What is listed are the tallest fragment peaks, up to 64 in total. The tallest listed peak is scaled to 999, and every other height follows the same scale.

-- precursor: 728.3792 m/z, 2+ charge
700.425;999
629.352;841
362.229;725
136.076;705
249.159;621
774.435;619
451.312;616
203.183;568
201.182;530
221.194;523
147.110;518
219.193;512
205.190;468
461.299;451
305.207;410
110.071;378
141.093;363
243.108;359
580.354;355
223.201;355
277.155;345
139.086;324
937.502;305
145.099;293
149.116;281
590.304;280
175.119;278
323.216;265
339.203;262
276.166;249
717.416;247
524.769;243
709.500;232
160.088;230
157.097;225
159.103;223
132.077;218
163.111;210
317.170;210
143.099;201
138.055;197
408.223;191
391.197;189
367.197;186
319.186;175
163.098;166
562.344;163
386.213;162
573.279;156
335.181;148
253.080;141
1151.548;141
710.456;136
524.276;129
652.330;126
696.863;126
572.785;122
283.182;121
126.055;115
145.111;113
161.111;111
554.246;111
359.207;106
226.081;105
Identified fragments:
m/z 136.076: immonium Y
m/z 249.159: a2
m/z 774.435: y4
m/z 451.312: y1
m/z 110.071: immonium H
m/z 580.354: y2
m/z 277.155: b2
m/z 937.502: y5
m/z 590.304: y7++
m/z 717.416: y3
m/z 524.769: y6-NH3++
m/z 391.197: b3
m/z 562.344: y2-H2O
m/z 524.276: y6-H2O++
Rank 1: YLNQYGHEK(+304.21)
P(correct): 99%
PTMs: an iTRAQ 8-plex tag on K9
Elemental formula: C59[13C]7H98N17[15N]O19
Theoretical neutral mass: 1454.7461 Da
Matched intensity: 27%
Backbone bonds with an ion: 7 of 8
Protein match: Sulfatase N-terminal domain-containing protein (C7M84_002983, A0A3R7MJF1)
Organism: Penaeus vannamei

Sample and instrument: Sample species: Penaeus vannamei. Digestion protease: trypsin. Spectrometer: Q Exactive HF.